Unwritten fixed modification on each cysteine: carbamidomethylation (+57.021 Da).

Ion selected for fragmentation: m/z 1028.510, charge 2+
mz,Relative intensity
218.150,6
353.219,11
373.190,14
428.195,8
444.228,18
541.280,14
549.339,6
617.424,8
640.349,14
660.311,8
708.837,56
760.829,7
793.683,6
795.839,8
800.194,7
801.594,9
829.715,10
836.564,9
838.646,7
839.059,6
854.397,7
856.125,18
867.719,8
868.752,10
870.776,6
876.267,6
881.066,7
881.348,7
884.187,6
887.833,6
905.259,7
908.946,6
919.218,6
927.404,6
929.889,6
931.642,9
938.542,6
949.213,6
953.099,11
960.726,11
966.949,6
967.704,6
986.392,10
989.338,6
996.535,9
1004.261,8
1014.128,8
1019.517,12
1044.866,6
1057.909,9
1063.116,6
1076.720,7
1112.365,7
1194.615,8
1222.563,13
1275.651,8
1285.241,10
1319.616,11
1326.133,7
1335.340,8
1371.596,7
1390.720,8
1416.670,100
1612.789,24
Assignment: VLCAPVPPPSSSGEMSLEAK, probability 0.90
PTMs: only the fixed ones
Molecular formula: C88H146N22O30S2
Calculated monoisotopic mass: 2055.0017 Da
Backbone bonds with an ion: 7 of 19
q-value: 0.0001
Protein's organism: Toxoplasma gondii
Order not fixed by the main ion series: V1-C3, P9-E18, A19-K20
Identified fragments: 218.150 [y2], 373.190 [b3], 428.195 [internal CAPV], 444.228 [b4], 541.280 [b5], 640.349 [b6], 660.311 [y13²⁺], 708.837 [y14²⁺], 1222.563 [y12], 1319.616 [y13], 1416.670 [y14], 1612.789 [y16]

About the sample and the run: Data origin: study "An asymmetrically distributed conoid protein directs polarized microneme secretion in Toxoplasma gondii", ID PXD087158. The sample originates from Toxoplasma gondii ME49. Conditions of this sample: extract: streptavidin enrichment of biotinylated proteins, in-gel tryptic digest. Peptides were produced with trypsin as the protease.